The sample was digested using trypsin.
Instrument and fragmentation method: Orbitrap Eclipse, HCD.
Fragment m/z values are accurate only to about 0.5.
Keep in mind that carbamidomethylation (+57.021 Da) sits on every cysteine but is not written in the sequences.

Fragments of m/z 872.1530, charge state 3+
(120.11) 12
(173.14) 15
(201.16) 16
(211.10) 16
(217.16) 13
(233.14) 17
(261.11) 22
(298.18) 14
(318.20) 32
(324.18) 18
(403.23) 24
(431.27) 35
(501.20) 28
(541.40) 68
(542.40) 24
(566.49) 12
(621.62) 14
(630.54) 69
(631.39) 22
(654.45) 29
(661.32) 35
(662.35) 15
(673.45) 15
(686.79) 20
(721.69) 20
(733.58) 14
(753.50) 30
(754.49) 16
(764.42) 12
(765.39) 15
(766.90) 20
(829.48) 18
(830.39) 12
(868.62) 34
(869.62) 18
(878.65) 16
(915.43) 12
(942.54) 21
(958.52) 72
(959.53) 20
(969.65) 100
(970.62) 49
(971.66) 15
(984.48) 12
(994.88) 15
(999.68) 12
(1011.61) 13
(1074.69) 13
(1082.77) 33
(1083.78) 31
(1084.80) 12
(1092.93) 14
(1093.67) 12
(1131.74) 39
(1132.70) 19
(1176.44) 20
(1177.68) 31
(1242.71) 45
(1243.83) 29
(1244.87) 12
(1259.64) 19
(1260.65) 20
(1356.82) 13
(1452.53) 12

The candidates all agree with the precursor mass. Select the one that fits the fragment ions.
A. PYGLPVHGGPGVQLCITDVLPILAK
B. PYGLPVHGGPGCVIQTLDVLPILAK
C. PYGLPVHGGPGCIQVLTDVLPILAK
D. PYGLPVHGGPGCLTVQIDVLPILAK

Best fit: A
Compare the matched b and y ions: 22 for A, 16 for B, 16 for C and 13 for D.

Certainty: 99%
Peak assignments:
mz,ion
969.65,y9
630.54,b13 2+
541.40,y5
970.62,y9 iso1
1242.71,y11
1131.74,b12
431.27,b4
868.62,y8
1082.77,y10
318.20,b3
1177.68,y23 2+
753.50,y7
654.45,y6
1243.83,y11 iso1
542.40,y5 iso1
403.23,a4
261.11,b2
686.79,b14 2+
766.90,b15 2+
1259.64,b13 or y24 2+
1132.70,b12 iso1
869.62,y8 iso1
233.14,a2
754.49,y7 iso1
201.16,y2-NH3
994.88,y19 2+
733.58,y13-H2O 2+
1092.93,y21 2+
764.42,b7
566.49,b12 2+